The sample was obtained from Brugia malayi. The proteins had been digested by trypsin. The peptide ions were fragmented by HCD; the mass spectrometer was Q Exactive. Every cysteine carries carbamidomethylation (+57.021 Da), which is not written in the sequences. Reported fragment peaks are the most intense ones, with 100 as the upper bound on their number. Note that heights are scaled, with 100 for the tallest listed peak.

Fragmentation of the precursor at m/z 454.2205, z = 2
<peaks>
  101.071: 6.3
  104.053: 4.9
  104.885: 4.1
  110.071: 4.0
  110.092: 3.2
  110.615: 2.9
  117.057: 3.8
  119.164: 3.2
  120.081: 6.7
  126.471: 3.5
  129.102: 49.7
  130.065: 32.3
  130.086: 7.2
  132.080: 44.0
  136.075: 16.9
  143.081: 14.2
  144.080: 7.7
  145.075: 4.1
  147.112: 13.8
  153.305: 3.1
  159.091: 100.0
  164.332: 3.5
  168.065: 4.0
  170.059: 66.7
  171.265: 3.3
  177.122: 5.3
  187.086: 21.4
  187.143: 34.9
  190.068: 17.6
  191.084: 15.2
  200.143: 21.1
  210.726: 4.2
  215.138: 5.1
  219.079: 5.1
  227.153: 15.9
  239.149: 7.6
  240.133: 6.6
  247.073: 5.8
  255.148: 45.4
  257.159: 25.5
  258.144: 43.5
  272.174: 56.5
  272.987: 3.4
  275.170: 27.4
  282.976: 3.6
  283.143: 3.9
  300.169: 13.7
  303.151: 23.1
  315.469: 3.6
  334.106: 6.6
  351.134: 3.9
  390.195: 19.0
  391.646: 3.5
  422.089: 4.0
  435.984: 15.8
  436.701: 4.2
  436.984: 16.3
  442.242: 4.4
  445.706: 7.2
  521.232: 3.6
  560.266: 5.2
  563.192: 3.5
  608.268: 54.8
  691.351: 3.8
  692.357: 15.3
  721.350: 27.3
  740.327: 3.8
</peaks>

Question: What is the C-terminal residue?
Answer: The residue is lysine (K).

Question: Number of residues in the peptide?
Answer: Residues: 7.

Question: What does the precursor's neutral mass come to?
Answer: The value is 906.426 Da, the product of (m/z − 1.00728) and 2.

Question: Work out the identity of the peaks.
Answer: y1 = 147.112, y2 = 275.170, y3 = 390.195, y4 = 521.232, y5 = 608.268, y6 = 721.350, b2 = 300.169, y1-H2O = 129.102, y1-NH3 = 130.086, y2-H2O = 257.159, y2-NH3 = 258.144, a2 = 272.174, precursor-NH3²⁺ = 445.706, internal SMD = 334.106, immonium Q = 101.071, immonium M = 104.053, immonium W = 159.091

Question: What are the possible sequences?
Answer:
1. WLSMDQK: 0.99

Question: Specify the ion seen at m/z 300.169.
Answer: The annotation at m/z 300.169 is b2, which stands for the first 2 residues (WL), charge 1+.

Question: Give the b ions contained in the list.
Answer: b2.

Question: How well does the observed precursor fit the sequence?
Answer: The m/z should be 454.2207 in theory, so the error is -0.5 ppm.